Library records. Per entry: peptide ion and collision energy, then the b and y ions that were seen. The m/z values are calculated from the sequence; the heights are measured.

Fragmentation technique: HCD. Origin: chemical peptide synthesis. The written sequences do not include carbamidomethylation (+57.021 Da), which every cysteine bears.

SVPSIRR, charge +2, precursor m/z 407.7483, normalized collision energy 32
640.378=3 (b6)
628.389=28 (y5)
531.336=5 (y4)
444.304=1 (y3)
364.232=4 (y6++)
314.698=100 (y5++)
187.108=6 (b2)
175.119=20 (y1)

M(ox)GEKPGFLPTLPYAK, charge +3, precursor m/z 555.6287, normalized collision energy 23
1203.677=1 (y11)
1187.613=1 (b11)
1074.529=1 (b10)
902.535=1 (y8)
876.428=19 (b8)
789.451=58 (y7)
763.344=23 (b7)
759.422=3 (y14++)
730.911=1 (y13++)
724.368=1 (b13++)
692.398=7 (y6)
666.390=1 (y12++)
616.276=1 (b6)
602.342=1 (y11++)
594.310=1 (b11++)
591.350=4 (y5)
537.768=2 (b10++)
487.244=2 (b9++)
478.266=10 (y4)
462.202=1 (b4)
451.771=5 (y8++)
438.718=37 (b8++)
395.229=100 (y7++)
382.176=14 (b7++)
381.213=1 (y3)
334.107=2 (b3)
296.179=1 (y5++)
239.637=1 (y4++)
218.150=1 (y2)
205.064=2 (b2)
147.113=1 (y1)

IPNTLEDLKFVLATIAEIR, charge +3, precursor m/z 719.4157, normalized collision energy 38
1488.878=4 (y13)
1373.851=5 (y12)
1260.767=14 (y11)
1171.636=1 (b10)
1132.672=52 (y10)
985.604=50 (y9)
896.472=9 (b8)
886.536=100 (y8)
870.501=1 (b16++)
783.388=25 (b7)
773.452=95 (y7)
702.414=63 (y6)
668.361=5 (b6)
630.887=1 (y11++)
601.367=27 (y5)
586.322=4 (b10++)
539.319=4 (b5)
488.283=34 (y4)
426.235=17 (b4)
417.246=6 (y3)
325.187=4 (b3)
288.203=54 (y2)
211.144=11 (b2)
175.119=28 (y1)

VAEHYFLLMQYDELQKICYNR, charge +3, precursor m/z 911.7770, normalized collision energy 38
1501.710=44 (y11)
1338.647=27 (y10)
1223.620=35 (y9)
1104.555=34 (b9)
1094.578=28 (y8)
981.493=64 (y7)
973.514=60 (b8)
860.430=84 (b7)
853.435=100 (y6)
747.346=41 (b6)
725.340=90 (y5)
612.256=68 (y4)
600.278=49 (b5)
452.225=40 (y3)
437.214=53 (b4)
175.119=79 (y1)
171.113=31 (b2)

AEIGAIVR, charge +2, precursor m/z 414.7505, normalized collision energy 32
757.457=3 (y7)
628.414=65 (y6)
515.330=100 (y5)
458.309=12 (y4)
387.271=9 (y3)
371.193=1 (b4)
314.711=1 (y6++)
314.171=1 (b3)
274.187=6 (y2)
258.169=1 (y5++)
201.087=39 (b2)
175.119=15 (y1)

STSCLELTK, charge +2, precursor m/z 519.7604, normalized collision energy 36
951.482=4 (y8)
850.434=100 (y7)
763.402=42 (y6)
603.371=61 (y5)
490.287=44 (y4)
425.721=4 (y7++)
382.205=7 (y6++)
361.245=47 (y3)
248.160=51 (y2)
189.087=51 (b2)
147.113=37 (y1)

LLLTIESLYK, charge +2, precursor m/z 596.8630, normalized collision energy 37
966.551=55 (y8)
853.467=58 (y7)
752.419=22 (y6)
639.335=29 (y5)
510.292=46 (y4)
310.176=33 (y2)
227.175=100 (b2)
147.113=51 (y1)

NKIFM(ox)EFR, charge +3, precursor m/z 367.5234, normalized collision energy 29
745.334=14 (y5)
598.265=9 (y4)
503.298=21 (b4)
451.230=72 (y3)
356.229=13 (b3)
322.187=100 (y2)
299.636=3 (y4++)
243.145=15 (b2)
226.119=11 (y3++)
175.119=58 (y1)

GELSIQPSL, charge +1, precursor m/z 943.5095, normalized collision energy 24
812.415=7 (b8)
757.445=6 (y7)
725.383=7 (b7)
644.361=5 (y6)
628.330=100 (b6)
557.329=5 (y5)
500.271=29 (b5)
444.245=52 (y4)
387.187=15 (b4)
316.187=27 (y3)
300.155=8 (b3)
219.134=6 (y2)
187.071=1 (b2)

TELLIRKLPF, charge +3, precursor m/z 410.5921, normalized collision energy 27
886.587=4 (y7)
854.546=1 (b7)
773.503=8 (y6)
660.419=3 (y5)
570.350=1 (b5)
564.861=56 (y9++)
532.845=1 (b9++)
504.318=1 (y4)
500.339=100 (y8++)
484.319=1 (b8++)
443.797=20 (y7++)
387.255=5 (y6++)
376.223=3 (y3)
344.182=1 (b3)
330.713=1 (y5++)
263.139=60 (y2)
231.098=19 (b2)
166.086=2 (y1)